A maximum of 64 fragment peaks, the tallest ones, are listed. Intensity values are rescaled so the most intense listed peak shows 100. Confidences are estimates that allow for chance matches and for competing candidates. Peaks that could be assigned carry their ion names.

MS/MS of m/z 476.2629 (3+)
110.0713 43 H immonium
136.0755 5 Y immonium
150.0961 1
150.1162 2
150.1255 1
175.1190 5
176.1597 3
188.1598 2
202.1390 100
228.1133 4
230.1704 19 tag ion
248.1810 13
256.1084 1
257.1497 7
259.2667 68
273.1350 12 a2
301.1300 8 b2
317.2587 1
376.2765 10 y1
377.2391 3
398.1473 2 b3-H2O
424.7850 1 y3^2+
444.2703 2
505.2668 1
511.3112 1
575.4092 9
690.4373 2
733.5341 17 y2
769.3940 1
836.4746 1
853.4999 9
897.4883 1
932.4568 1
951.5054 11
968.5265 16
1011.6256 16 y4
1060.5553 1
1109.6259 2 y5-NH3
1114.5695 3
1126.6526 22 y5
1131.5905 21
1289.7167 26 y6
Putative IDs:
1. HYDYDK[TMT6plex]K[TMT6plex], firm
Modifications: a TMT 6/10/11-plex tag on K6 and a TMT 6/10/11-plex tag on K7
Precursor error: +0.7 ppm
Bond coverage: 6 of 6
Protein's organism: Bacillus subtilis
Precursor neutral mass: 1425.767 Da

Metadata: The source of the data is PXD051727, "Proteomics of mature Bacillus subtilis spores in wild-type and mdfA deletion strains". Sample from Bacillus subtilis PY79. The sample: strain: PY79; material: mature spores; extract: high pH reversed-phase peptide fraction; fraction: 6. Digestion of the proteins employed trypsin. What were the spectra measured on? Orbitrap Fusion.